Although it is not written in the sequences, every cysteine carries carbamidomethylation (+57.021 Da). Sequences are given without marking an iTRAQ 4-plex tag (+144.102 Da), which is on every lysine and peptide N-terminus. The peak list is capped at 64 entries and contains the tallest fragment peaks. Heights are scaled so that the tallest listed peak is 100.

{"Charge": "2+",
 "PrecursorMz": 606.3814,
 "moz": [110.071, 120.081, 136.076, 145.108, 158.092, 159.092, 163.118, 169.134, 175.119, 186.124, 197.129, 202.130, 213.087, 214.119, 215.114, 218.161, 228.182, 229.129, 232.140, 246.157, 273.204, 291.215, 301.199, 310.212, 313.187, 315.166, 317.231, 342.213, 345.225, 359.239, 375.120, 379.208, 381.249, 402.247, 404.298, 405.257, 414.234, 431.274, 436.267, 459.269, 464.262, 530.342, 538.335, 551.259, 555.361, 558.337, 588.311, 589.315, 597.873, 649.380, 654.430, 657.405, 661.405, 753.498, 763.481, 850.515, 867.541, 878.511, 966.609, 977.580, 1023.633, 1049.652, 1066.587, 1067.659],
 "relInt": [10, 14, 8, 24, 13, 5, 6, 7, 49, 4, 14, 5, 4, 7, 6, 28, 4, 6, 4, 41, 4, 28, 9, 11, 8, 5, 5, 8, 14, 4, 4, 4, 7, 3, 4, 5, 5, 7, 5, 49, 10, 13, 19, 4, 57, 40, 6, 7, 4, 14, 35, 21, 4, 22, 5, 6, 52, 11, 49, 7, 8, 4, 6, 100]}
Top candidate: TVNVVPVIAR
Conf.: 99%
Monoisotopic mass: 1210.7519 Da; Mass error: -3.0 ppm; Matched intensity: 65%; Bond coverage: 8 of 9; Observed mass: 1210.748 Da; Stretches of unproven order: P6-V7
Fragment matches:
m/z 175.119: y1
m/z 359.239: y3
m/z 555.361: y5
m/z 654.430: y6
m/z 753.498: y7
m/z 867.541: y8
m/z 246.157: b1
m/z 345.225: b2
m/z 459.269: b3
m/z 558.337: b4
m/z 657.405: b5
m/z 966.609: b8
m/z 158.092: y1-NH3
m/z 229.129: y2-NH3
m/z 342.213: y3-NH3
m/z 538.335: y5-NH3
m/z 850.515: y8-NH3
m/z 218.161: a1
m/z 317.231: a2
m/z 431.274: a3
m/z 530.342: a4
m/z 597.873: precursor-NH3++
m/z 169.134: internal-VP-CO
m/z 186.124: internal-VN-CO
m/z 197.129: internal-VP
m/z 214.119: internal-VN
m/z 310.212: internal-PVI
m/z 313.187: internal-VNV
m/z 381.249: internal-PVIA
m/z 145.108: intact tag

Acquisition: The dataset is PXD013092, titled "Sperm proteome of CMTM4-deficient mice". Sample from Mus musculus. Conditions of this sample: material: sperm; itraq mix: Cmtm4 knockout and wild type. Protein digestion was performed with trypsin. Measurements were performed with Q Exactive as the instrument.